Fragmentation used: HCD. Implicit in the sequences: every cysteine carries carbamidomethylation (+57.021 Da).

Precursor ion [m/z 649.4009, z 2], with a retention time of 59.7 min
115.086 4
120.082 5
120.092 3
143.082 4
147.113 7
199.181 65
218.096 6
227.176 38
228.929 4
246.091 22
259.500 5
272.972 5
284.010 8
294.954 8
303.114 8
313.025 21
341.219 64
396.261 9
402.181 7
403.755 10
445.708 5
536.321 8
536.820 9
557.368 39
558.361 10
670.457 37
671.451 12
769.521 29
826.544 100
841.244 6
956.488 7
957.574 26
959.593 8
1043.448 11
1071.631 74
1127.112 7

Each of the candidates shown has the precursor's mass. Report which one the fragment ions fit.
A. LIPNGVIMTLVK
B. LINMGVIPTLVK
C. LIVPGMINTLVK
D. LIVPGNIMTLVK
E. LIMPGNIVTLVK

B - LINMGVIPTLVK.

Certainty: 99%
Annotated peaks:
y1: 147.113
y5: 557.368
y6: 670.457
y7: 769.521
y8: 826.544
y9: 957.574
y10: 1071.631
y10 2+: 536.321
b2: 227.176
b3: 341.219
a2: 199.181
internal NM-CO: 218.096
internal NM: 246.091
internal NMG: 303.114
internal NMGV: 402.181
y10 2+ isotope: 536.820